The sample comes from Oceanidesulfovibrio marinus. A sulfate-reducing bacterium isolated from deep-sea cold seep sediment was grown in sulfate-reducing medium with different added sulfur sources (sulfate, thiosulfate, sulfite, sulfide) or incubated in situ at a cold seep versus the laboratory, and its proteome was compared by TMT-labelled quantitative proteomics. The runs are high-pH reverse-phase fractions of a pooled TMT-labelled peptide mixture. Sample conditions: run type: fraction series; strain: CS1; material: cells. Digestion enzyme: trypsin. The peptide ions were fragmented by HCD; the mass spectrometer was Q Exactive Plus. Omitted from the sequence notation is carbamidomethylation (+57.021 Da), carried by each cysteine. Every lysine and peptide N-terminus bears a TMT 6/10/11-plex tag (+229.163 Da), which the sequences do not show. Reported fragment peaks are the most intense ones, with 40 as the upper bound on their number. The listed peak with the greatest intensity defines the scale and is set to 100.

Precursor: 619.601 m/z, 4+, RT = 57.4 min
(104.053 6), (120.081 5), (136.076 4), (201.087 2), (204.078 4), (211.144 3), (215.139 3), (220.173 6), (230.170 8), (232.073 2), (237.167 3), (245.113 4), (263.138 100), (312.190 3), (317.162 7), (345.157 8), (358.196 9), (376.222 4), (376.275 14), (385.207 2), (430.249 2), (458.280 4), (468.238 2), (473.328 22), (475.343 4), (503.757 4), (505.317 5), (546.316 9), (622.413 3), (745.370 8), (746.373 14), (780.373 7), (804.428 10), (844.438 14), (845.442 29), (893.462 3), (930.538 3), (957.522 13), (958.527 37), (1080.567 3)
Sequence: LSTSADMAEVADAIIATLPK
Reliability: uncertain, 60%
Observed mass: 2474.375 Da
Peak identities: 376.275 (y1) | 473.328 (y2) | 237.167 (y2^2) | 804.428 (b6) | 104.053 (imm M) | 230.170 (cleaved tag)